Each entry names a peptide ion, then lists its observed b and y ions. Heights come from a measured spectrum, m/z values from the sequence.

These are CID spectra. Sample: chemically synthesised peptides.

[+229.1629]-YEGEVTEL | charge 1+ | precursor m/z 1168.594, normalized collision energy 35
393.2336,7% b1
522.2761,22% b2
579.2976,9% b3
708.3402,87% b4
807.4086,76% b5
908.4563,42% b6
1037.4989,100% b7

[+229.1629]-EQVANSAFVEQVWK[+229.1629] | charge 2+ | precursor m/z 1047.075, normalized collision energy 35
359.2128,39% b1
376.2757,53% y1
487.2714,22% b2
562.3550,28% y2
586.3398,19% b3
657.3769,33% b4
661.4235,11% y3
718.8904,3% y10++
754.4089,6% y11++
771.4199,28% b5
789.4821,25% y4
803.9432,11% y12++
858.4518,19% b6
867.9725,6% y13++
918.5247,39% y5
929.4890,100% b7
1017.5930,36% y6
1076.5574,19% b8
1164.6615,14% y7
1175.6259,22% b9
1235.6986,19% y8
1304.6685,31% b10
1322.7306,17% y9
1432.7269,19% b11
1436.7736,19% y10
1507.8107,22% y11
1531.7954,22% b12
1606.8790,3% y12
1717.8748,14% b13
1734.9376,17% y13

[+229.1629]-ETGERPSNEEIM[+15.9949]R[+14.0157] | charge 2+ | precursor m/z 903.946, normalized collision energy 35
359.2128,8% b1
449.2541,16% y3
450.2429,2% b6++
460.2605,4% b2
493.7589,2% b7++
517.2819,6% b3
550.7803,7% b8++
578.2966,10% y4
581.2877,16% y9++
615.3016,8% b9++
646.3245,39% b4
674.3197,7% y11++
679.8229,4% b10++
707.3392,4% y5
724.8436,100% y12++
736.3649,19% b11++
802.4257,41% b5
809.8826,20% b12++
821.3822,3% y6
986.5104,1% b7
1005.4670,26% y8
1100.5533,5% b8
1161.5681,15% y9
1229.5959,37% b9
1358.6385,37% b10
1448.6798,2% y12
1471.7227,3% b11
1618.7581,12% b12

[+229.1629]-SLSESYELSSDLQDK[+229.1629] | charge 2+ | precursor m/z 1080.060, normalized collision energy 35
317.2022,5% b1
376.2757,76% y1
430.2863,14% b2
491.3027,15% y2
517.3184,18% b3
619.3613,13% y3
646.3609,49% b4
713.8668,2% y10++
732.4453,94% y4
733.3929,63% b5
847.4723,19% y5
865.4201,4% y13++
896.4563,23% b6
921.9622,4% y14++
934.5043,45% y6
1021.5363,80% y7
1025.4989,100% b7
1134.6204,42% y8
1138.5829,64% b8
1225.6150,25% b9
1263.6630,30% y9
1312.6470,5% b10
1426.7263,27% y10
1427.6740,78% b11
1513.7583,44% y11
1540.7581,15% b12
1642.8009,5% y12
1668.8165,16% b13
1729.8330,18% y13
1783.8435,76% b14
1842.9170,4% y14

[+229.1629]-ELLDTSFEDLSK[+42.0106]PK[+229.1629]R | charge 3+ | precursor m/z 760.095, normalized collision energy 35
315.2184,5% y3++
359.2128,18% b1
400.2712,3% y4++
443.7872,8% y5++
472.2969,18% b2
500.3293,96% y6++
557.8427,30% y7++
585.3809,15% b3
622.3640,4% y8++
629.4296,17% y3
695.8983,4% y9++
700.4079,60% b4
739.4142,11% y10++
789.9381,100% y11++
799.5352,6% y4
801.4556,7% b5
825.4272,3% b12++
847.4515,23% y12++
886.5671,11% y5
888.4876,12% b6
903.9936,26% y13++
960.5356,39% y14++
999.6512,9% y6
1035.5560,4% b7
1052.5825,27% b14++
1114.6782,5% y7
1164.5986,10% b8
1243.7208,3% y8
1279.6255,38% b9
1390.7892,2% y9
1392.7096,4% b10
1477.8212,1% y10
1479.7416,3% b11
1649.8472,1% b12

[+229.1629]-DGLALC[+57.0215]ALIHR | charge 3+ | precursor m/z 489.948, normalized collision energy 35
175.1190,13% y1
213.1346,3% y3++
269.6766,8% y4++
305.1952,10% y5++
312.1779,33% y2
345.1971,6% b1
385.2105,73% y6++
402.2186,3% b2
425.2619,72% y3
441.7525,20% y7++
477.2711,13% y8++
515.3027,21% b3
538.3460,53% y4
562.3239,2% y10++
586.3398,100% b4
609.3831,67% y5
647.3630,19% b10++
699.4238,54% b5
769.4138,45% y6
859.4545,7% b6
882.4978,3% y7
930.4916,17% b7
1043.5757,5% b8
1156.6598,3% b9